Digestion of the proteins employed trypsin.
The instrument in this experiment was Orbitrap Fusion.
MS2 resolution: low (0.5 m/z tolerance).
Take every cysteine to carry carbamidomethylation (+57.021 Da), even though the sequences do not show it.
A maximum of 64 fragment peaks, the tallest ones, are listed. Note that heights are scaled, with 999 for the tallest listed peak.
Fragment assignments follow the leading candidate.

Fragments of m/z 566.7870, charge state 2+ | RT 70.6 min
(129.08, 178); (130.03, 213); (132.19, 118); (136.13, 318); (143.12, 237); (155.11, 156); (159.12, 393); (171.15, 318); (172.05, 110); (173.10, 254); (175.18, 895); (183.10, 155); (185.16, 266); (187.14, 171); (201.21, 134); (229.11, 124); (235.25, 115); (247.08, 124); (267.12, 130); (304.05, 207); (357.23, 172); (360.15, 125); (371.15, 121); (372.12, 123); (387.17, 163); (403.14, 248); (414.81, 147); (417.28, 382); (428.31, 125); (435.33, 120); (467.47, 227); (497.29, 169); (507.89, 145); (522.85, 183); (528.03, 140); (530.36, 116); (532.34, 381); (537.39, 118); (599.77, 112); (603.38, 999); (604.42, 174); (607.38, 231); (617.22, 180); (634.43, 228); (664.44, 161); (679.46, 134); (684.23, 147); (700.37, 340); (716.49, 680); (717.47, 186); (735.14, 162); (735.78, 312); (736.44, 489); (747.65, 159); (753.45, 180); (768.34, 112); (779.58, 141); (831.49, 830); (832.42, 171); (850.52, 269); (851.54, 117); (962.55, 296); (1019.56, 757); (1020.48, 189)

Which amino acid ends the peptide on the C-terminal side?
Arginine [R].

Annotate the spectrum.
175.18 y_1, 532.34 y_4, 603.38 y_5, 716.49 y_6, 831.49 y_7, 962.55 y_8, 1019.56 y_9, 171.15 b_2, 417.28 b_4, 530.36 b_5, 143.12 a_2, 604.42 y_5 M+1, 717.47 y_6 M+1, 832.42 y_7 M+1, 1020.48 y_9 M+1

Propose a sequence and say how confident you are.
LGMDLAELDR [very high]

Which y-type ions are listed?
y1, y4, y5, y6, y7, y8 and y9.

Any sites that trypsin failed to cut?
None were missed.